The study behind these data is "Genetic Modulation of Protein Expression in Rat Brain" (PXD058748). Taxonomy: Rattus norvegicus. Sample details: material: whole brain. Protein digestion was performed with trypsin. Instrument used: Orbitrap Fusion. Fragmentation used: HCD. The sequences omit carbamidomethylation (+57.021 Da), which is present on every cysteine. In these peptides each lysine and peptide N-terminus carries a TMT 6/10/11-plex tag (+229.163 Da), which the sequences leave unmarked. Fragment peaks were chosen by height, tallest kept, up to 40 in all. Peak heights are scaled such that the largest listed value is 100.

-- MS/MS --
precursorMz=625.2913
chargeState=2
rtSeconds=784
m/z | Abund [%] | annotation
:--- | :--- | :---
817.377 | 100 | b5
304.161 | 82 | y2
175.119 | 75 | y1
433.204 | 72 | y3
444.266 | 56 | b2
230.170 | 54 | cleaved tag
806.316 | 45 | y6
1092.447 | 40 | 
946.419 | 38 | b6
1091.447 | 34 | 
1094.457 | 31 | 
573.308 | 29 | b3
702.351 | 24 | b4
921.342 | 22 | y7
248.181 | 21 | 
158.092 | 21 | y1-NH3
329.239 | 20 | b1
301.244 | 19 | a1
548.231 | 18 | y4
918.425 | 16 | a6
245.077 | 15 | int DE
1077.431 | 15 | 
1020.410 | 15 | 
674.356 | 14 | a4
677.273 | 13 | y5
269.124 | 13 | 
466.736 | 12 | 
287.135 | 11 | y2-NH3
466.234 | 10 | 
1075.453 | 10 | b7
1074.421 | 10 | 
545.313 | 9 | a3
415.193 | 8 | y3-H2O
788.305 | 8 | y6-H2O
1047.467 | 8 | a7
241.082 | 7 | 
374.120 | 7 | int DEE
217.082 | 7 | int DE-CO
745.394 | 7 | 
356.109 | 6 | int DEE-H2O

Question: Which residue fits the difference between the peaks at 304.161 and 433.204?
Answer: The distance between the peaks is 129.043, which fits the residue mass of glutamate (E), 129.043.

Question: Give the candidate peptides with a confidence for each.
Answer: VDEEDEER
Probability: 0.99

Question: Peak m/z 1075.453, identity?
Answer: Assignment for m/z 1075.453: b7, i.e. the first 7 residues (VDEEDEE), charge 1+.

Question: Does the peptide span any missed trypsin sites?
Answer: No missed sites.

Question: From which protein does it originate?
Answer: Pre-rRNA-processing protein TSR1 homolog (Tsr1, D3ZEM8), residues 471 to 478 (shared; other genes: 1).

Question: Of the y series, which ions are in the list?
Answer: y1, y2, y3, y4, y5, y6 and y7.